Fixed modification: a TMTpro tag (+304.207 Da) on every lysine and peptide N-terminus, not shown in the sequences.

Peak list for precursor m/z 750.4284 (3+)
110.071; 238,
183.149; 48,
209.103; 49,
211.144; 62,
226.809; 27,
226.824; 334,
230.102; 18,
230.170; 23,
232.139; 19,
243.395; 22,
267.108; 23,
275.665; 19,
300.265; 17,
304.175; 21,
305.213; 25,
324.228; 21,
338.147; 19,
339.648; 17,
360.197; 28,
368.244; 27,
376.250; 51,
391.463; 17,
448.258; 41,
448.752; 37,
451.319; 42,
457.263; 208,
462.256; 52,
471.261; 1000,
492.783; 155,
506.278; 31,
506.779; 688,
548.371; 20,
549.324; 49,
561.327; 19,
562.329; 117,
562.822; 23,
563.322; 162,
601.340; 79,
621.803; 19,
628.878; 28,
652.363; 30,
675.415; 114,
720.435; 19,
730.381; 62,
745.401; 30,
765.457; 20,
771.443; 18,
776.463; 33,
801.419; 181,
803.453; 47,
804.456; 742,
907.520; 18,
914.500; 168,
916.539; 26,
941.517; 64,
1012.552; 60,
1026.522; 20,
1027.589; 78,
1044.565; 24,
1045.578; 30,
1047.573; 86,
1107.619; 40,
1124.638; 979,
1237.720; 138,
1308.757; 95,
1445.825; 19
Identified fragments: y2 +GR (232.139), y3 +Q (360.197), y5 +QL (601.340), y6 +E (730.381), y7 +A (801.419), y8 +I (914.500), y9 +L (1027.589), y10 +P (1124.638), y10 2+ (562.822), y11 +L (1237.720), y12 +A (1308.757), y13 +H (1445.825), b1 +A (376.250), b2 +W (562.329), b3 +L (675.415), b4 +E (804.456), b5 +H (941.517), b5 2+ (471.261), b6 +A (1012.552), b6 2+ (506.779), b7 2+ +L (563.322), y8-H2O 2+ (448.752), b5-H2O 2+ (462.256), b7-H2O (1107.619), a4 (776.463), int(LP-CO) (183.149), int(HA) (209.103), int(LP) (211.144), int(EH) (267.108), int(LPL) (324.228), int(EHA) (338.147), int(PLIAEQ) (652.363), Imm-H (110.071), whole tag (305.213)
ID: AWLEHALPLIAEQLQGR (secure)
Modified residues: only the fixed ones | Chemical formula: C97[13C]7H166N26[15N]2O27 | Monoisotopic mass: 2248.2653 Da | Cleavages seen: 14 of 16 | Stretches of unproven order: Q13-L14, G16-R17

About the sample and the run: Protease for the digest: trypsin. Instrument = Orbitrap Fusion Lumos.